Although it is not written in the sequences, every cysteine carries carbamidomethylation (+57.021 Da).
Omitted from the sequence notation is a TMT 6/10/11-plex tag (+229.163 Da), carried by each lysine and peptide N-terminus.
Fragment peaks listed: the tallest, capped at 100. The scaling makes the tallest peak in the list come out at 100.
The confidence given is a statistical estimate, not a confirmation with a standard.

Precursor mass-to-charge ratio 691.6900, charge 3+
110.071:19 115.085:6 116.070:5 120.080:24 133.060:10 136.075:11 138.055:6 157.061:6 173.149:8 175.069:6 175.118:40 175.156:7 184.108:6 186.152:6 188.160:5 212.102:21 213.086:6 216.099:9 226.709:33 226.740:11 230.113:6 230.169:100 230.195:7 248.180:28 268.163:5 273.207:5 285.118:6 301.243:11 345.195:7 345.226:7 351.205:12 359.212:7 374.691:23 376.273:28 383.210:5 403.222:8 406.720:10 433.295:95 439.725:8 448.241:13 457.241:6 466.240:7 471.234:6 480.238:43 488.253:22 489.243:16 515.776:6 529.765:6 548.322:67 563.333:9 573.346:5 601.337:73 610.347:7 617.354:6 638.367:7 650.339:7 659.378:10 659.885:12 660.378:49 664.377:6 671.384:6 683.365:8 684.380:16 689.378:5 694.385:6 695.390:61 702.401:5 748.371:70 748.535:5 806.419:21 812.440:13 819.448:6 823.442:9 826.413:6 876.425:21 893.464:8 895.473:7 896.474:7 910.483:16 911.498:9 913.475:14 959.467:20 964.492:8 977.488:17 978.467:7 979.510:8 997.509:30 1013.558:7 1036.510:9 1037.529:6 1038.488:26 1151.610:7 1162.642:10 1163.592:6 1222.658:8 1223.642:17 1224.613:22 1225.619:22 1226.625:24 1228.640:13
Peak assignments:
376.27	y1 +K
433.30	y2 +G
548.32	y3 +D
695.39	y4 +F
823.44	y5 +Q
910.48	y6 +S
997.51	y7 +S
359.21	b1 +E
488.25	b2 +E
601.34	b3 +L
748.37	b4 +M[+15.9949]
876.43	b5 +Q
977.49	b6 +T
806.42	y5-NH3
403.22	y5-H2O++
979.51	y7-H2O
684.38	b4-CH4SO
812.44	b5-CH4SO
913.48	b6-CH4SO
959.47	b6-H2O
573.35	a3
120.08	immonium F
230.17	whole tag
911.50	y6 iso1
Candidate sequences:
* EELM[+15.9949]QTVSSQFDGK, probability 0.99
PTMs: oxidation on M4; Calculated monoisotopic mass: 2072.0502 Da; Explained intensity: 47%; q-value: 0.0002; Neutral mass: 2072.048 Da

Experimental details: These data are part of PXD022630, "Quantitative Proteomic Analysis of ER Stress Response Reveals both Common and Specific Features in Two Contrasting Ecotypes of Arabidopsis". Sample source (organism): Arabidopsis thaliana. Experimental condition: material: whole seedlings. Peptides were produced with trypsin as the protease. Peptides were fragmented with HCD and the spectra were recorded on Q Exactive.